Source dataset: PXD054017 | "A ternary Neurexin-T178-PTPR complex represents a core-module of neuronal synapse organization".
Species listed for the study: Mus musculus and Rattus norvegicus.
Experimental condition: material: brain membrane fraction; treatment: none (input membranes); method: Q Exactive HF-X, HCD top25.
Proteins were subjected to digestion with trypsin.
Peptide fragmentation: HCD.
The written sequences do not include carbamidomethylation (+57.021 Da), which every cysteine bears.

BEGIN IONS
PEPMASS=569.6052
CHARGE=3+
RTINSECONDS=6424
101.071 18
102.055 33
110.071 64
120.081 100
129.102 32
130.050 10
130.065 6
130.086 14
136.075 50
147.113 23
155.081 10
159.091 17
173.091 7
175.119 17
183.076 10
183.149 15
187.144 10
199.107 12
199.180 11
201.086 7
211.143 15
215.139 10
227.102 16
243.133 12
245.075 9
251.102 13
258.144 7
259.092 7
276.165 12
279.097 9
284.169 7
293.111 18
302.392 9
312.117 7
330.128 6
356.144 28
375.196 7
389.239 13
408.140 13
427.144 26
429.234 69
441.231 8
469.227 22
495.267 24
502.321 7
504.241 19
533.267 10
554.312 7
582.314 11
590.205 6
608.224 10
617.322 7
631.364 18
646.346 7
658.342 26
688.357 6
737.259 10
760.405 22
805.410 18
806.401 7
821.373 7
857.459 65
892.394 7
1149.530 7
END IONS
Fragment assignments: 147.113 is y1, 389.239 is y3, 502.321 is y4, 631.364 is y5, 760.405 is y6, 857.459 is y7, 429.234 is y7++, 201.086 is b2, 330.128 is b3, 608.224 is b5, 737.259 is b6, 129.102 is y1-H2O, 130.086 is y1-NH3, 258.144 is y2-H2O, 183.076 is b2-H2O, 312.117 is b3-H2O, 427.144 is b4-H2O, 590.205 is b5-H2O, 102.055 is a1, 173.091 is a2, 356.144 is internal PEE, 408.140 is internal EDY, 469.227 is internal ELPE, 582.314 is internal PEEIL, 136.075 is imm(Y)
Likeliest peptide: EAEDYELPEEILEK
Match probability: 99%
Elemental formula: C75H115N15O30
Monoisotopic mass: 1705.7934 Da
Mass error: +0.2 ppm
Share of listed intensity explained: 46%
Backbone bonds with an ion: 10 of 13
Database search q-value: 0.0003
Observed mass: 1705.794 Da
Stretches of unproven order: E1-A2, D4-Y5, L12-E13